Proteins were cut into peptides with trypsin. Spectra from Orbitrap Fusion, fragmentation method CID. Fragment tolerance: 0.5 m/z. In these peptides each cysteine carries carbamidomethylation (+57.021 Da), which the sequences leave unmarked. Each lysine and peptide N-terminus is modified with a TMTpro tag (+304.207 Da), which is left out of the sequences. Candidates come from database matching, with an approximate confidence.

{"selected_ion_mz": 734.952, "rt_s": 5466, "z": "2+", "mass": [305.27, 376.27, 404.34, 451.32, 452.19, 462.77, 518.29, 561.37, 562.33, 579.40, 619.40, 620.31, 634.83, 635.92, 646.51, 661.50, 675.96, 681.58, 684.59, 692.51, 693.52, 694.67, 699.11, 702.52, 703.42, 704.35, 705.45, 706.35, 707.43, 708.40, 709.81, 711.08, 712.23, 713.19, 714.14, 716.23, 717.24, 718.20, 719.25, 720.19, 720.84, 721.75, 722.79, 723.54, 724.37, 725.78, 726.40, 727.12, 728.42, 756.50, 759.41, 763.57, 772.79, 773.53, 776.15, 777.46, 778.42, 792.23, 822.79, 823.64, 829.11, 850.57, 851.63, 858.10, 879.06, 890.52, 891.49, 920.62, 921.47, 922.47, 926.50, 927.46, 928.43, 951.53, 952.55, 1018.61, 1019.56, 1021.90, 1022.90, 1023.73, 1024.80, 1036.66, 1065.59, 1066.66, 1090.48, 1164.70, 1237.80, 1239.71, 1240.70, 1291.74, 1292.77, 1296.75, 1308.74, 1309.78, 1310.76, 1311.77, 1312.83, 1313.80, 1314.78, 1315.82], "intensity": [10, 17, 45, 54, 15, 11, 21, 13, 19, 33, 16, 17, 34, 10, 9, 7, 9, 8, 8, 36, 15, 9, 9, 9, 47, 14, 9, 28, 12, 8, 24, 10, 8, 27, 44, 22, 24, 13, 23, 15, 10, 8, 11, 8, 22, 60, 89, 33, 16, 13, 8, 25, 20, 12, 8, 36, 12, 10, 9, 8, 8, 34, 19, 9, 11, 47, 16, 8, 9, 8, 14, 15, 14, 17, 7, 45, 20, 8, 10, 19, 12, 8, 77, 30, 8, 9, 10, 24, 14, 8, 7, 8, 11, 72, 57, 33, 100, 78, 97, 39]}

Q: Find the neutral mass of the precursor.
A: 1467.889 Da [(m/z − 1.00728) × 2].

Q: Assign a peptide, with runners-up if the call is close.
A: {"VNTSALQK": "very strong, 99%"}

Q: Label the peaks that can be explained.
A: a1+ (376.27); b1+ (404.34); y1+ (451.32); y1+ M+1 (452.19); b2+ (518.29); y2-H2O+ (561.37); y2-NH3+ (562.33); y2+ (579.40); b3+ (619.40); y3+ (692.51); y3+ M+1 (693.52); b4+ (706.35); b4+ M+1 (707.43); p-H2O++ (725.78); b5-H2O+ (759.41); y4+ (763.57); b5+ (777.46); b5+ M+1 (778.42); y5+ (850.57); y5+ M+1 (851.63); b6+ (890.52); b6+ M+1 (891.49); y6+ (951.53); y6+ M+1 (952.55); b7+ (1018.61); b7+ M+1 (1019.56); y7+ (1065.59); y7+ M+1 (1066.66)

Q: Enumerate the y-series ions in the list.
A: y1, y2, y3, y4, y5, y6 and y7.

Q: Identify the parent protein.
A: Phospholipase D1 (PLD1, Q13393), residues 9 to 16.

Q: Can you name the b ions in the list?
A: b1, b2, b3, b4, b5, b6 and b7.